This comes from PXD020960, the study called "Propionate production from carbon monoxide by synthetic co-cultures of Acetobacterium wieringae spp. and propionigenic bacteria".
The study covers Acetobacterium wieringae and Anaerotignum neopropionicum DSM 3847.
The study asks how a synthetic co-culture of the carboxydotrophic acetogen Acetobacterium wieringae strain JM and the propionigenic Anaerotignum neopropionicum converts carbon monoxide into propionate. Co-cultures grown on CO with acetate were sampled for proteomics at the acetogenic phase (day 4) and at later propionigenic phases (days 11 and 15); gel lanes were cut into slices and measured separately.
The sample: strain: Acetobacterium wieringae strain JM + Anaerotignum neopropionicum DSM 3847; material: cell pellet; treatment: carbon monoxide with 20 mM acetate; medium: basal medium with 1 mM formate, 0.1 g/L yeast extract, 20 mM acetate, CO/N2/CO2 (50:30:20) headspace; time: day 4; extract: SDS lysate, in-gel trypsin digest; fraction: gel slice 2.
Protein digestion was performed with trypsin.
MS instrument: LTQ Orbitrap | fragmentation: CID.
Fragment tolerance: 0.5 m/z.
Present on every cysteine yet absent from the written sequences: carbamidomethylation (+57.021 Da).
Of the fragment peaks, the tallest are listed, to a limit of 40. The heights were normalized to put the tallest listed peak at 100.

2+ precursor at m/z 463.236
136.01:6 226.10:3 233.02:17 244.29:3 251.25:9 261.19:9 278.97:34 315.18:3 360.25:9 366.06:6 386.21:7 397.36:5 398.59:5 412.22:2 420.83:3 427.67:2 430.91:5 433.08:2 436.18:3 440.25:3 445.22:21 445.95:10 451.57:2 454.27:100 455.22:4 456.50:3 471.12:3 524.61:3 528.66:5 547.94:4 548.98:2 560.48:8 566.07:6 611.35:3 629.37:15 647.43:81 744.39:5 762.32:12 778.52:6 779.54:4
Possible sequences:
#1 YDSTVVNK: 99%
Formula: C40H64N10O15; Theoretical neutral mass: 924.4553 Da; Intensity explained: 67%; Bonds covered: 4 of 7; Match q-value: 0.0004; Neutral mass: 924.457 Da; Residues whose order the peaks leave open: Y1-D2, T4-V5, N7-K8
Peak identities: 261.19 is y(2); 360.25 is y(3); 560.48 is y(5); 647.43 is y(6); 278.97 is b(2); 366.06 is b(3); 629.37 is y(6)-H2O; 744.39 is y(7)-H2O; 251.25 is a(2); 762.32 is y(7) or b(7)-NH3; 454.27 is precursor-H2O^2